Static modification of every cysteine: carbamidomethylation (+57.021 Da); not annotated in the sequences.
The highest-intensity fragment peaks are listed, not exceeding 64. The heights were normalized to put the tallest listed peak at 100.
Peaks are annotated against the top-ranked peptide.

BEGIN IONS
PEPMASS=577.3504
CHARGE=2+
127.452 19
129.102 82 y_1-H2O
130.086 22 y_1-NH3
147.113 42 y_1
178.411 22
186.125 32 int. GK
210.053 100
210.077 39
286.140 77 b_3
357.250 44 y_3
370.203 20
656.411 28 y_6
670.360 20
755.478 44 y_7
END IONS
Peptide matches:
1) GDIIVNGKPIK	99%
PTMs: none
Calculated monoisotopic mass: 1152.6867 Da
Backbone bonds with an ion: 5 of 10
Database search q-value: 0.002
Protein: Small ribosomal subunit protein uS9 (rpsI, Q0KED8)
Position in protein: 26-36
Species: Cupriavidus necator
Precursor neutral mass: 1152.686 Da
Stretches of unproven order: G1-I3, N6-K8, P9-I10

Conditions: Organism: Cupriavidus necator H16. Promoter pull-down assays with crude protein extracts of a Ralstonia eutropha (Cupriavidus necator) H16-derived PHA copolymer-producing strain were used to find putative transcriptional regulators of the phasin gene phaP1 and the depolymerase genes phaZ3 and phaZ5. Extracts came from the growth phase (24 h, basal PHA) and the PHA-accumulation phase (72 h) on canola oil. Recorded for this sample: strain: Re2058/pCB113 (derived from H16); material: promoter pull-down eluate from crude protein extract; medium: mineral salts medium with canola oil and urea; treatment: promoter DNA pull-down. Enzymatic digestion was performed using trypsin. Measured on Q Exactive HF. Multiply charged fragments may be listed at their singly charged m/z, since the data were charge-deconvoluted.